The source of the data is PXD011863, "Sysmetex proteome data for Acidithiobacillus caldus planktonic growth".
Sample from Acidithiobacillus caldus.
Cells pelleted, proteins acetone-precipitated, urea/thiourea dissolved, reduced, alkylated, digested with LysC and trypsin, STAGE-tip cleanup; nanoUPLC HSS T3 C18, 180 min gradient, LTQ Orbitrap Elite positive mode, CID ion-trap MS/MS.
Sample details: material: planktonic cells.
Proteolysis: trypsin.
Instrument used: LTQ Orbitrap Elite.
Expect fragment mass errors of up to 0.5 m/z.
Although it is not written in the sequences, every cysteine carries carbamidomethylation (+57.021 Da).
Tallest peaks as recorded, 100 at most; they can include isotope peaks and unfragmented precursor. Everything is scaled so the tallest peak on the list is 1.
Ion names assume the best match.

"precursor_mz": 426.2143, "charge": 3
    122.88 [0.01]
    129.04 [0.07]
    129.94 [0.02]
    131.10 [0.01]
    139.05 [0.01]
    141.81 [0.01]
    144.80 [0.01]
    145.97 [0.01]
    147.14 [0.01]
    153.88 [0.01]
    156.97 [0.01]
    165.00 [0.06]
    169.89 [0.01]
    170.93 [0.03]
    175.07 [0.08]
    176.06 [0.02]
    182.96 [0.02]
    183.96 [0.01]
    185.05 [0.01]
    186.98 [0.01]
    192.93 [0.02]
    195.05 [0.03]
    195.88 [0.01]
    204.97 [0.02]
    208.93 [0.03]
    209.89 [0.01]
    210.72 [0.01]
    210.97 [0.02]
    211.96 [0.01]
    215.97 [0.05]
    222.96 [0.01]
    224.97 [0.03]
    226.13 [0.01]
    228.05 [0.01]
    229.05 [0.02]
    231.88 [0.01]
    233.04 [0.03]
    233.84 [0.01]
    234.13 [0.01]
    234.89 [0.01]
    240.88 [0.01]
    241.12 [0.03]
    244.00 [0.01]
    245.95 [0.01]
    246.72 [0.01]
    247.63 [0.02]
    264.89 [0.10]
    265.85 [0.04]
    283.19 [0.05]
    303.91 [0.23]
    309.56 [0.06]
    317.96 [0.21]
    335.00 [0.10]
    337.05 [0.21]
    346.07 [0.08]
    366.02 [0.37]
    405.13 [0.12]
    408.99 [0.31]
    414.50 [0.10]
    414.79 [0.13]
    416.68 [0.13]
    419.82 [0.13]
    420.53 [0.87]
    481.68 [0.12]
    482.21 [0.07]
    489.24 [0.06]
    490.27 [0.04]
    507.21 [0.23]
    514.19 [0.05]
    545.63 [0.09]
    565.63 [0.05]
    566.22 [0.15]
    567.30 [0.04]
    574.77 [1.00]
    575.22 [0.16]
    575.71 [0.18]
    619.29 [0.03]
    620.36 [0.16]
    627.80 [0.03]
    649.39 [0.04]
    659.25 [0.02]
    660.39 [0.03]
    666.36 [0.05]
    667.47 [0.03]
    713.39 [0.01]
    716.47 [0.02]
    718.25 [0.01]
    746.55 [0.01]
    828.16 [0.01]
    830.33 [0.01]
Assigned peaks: 574.77 y9++, 420.53 precursor-H2O+++, 303.91 y2, 566.22 y9-NH3++ or y9-H2O++, 481.68 y8++, 175.07 y1, 309.56 y5++, 489.24 y4, 514.19 b4-NH3, 659.25 b5
Best match: KWTDKEGQER - 0.99
Chemical formula: C54H85N17O19
Theoretical neutral mass: 1275.6208 Da
Error: +0.2 ppm
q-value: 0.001
Observed mass: 1275.621 Da
Stretches of unproven order: T3-K5, G7-Q8